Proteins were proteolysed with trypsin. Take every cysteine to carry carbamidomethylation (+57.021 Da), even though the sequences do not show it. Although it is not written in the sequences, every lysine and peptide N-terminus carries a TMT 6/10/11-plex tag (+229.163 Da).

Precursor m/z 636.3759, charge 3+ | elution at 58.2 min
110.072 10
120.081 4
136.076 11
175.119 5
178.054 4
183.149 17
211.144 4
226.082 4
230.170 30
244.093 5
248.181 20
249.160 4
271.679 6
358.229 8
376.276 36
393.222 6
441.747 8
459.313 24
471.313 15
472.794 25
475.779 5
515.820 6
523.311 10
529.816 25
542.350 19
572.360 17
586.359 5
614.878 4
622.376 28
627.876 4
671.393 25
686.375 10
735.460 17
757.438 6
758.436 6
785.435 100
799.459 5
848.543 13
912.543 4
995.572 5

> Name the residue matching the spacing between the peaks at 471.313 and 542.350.
The gap equals 71.037 and corresponds to alanine (A), which has a residue mass of 71.037.

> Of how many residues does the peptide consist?
Length: 12 residues.

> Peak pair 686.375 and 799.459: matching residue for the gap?
The match is leucine or isoleucine (L/I): gap 113.084, residue mass 113.084.

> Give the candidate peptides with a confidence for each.
QIAENPILLYM[Oxidation]K - 99%

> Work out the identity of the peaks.
376.276 = y1 | 523.311 = y2 | 686.375 = y3 | 799.459 = y4 | 912.543 = y5 | 358.229 = b1 | 471.313 = b2 | 542.350 = b3 | 671.393 = b4 | 785.435 = b5 | 995.572 = b7 | 459.313 = y2-CH4SO | 622.376 = y3-CH4SO | 735.460 = y4-CH4SO | 848.543 = y5-CH4SO | 757.438 = a5 | 183.149 = PI-CO internal | 211.144 = PI internal | 226.082 = EN-H2O internal | 244.093 = EN internal | 136.076 = imm(Y) | 230.170 = tag ion